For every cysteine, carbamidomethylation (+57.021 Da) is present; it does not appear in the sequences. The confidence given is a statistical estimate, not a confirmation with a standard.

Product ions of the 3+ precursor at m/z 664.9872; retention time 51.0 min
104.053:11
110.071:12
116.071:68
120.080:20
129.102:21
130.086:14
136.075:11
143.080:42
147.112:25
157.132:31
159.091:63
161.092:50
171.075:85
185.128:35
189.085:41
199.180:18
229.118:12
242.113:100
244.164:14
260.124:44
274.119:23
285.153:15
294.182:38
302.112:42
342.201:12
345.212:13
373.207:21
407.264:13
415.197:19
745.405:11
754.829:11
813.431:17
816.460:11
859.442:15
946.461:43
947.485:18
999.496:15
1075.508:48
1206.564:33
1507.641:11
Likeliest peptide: STALIDWMESNNSHIFK
Reliability: very high, 99%
Backbone bonds with an ion: 12 of 16
From protein: 15.7 kDa heat shock protein, peroxisomal (HSP15.7, Q9FHQ3)
Species: Arabidopsis thaliana
Measured neutral mass: 1991.940 Da
Ion assignments: 242.113: b(3)-H2O | 171.075: b(2)-H2O | 159.091: immonium W | 161.092: a(2) | 1075.508: y(9) | 260.124: b(3) | 946.461: y(8) | 302.112: DW internal | 189.085: b(2) | 294.182: y(2) | 185.128: AL internal | 1206.564: y(10) | 157.132: AL-CO internal | 147.112: y(1) | 274.119: DW-CO internal | 373.207: b(4) | 129.102: y(1)-H2O | 120.080: immonium F | 415.197: IDW internal | 859.442: y(7) | 130.086: y(1)-NH3 | 407.264: y(3) | 345.212: a(4) | 342.201: LID internal | 110.071: immonium H | 229.118: ID internal | 745.405: y(6) | 104.053: immonium M | 1507.641: y(12)

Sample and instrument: The sample under study is from Arabidopsis thaliana. Sample details: strain: Col-0; material: seedling nuclei; time: 15-day-old seedlings; medium: MS medium with 1% sucrose; extract: nuclear protein extract. Enzymatic digestion was performed using trypsin. Note that the instrument was Q Exactive Plus.